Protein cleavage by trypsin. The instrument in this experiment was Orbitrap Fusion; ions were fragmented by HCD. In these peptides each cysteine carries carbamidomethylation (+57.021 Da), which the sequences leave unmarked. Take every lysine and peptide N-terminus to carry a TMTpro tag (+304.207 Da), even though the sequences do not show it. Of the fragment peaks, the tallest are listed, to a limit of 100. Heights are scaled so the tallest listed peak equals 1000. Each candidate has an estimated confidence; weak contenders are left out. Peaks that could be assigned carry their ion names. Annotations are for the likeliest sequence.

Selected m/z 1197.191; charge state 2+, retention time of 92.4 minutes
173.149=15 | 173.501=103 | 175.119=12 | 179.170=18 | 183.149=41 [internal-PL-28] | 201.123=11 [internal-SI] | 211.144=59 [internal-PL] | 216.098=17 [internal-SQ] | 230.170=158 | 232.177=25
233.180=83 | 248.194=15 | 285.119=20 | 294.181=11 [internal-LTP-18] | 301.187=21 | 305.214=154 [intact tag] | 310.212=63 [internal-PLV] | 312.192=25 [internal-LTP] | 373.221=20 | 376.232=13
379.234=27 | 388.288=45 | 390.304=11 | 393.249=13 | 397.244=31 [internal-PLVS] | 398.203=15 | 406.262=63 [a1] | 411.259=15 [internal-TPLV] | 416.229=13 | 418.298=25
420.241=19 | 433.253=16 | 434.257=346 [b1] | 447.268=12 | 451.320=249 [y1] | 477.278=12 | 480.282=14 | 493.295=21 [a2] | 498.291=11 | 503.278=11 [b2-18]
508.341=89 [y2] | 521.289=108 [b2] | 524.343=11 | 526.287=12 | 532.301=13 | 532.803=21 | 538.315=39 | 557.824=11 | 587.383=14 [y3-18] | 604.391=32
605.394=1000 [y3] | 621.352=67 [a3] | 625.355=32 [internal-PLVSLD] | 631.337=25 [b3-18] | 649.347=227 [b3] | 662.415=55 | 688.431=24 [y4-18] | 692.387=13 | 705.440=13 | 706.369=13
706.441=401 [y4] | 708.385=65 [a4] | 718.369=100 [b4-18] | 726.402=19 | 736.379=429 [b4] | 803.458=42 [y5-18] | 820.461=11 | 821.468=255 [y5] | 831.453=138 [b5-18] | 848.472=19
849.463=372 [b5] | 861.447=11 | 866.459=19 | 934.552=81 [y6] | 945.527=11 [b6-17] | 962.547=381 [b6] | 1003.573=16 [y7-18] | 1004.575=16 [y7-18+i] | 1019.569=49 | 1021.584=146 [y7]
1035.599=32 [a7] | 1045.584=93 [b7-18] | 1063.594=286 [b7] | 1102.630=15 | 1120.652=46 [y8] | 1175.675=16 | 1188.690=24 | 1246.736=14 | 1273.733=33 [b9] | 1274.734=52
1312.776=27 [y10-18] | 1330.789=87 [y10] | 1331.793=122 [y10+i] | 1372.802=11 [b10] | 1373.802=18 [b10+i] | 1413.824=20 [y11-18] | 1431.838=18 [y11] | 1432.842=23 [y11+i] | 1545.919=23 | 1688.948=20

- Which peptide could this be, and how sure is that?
  ESQSILTPLVSLDTPGK (99%)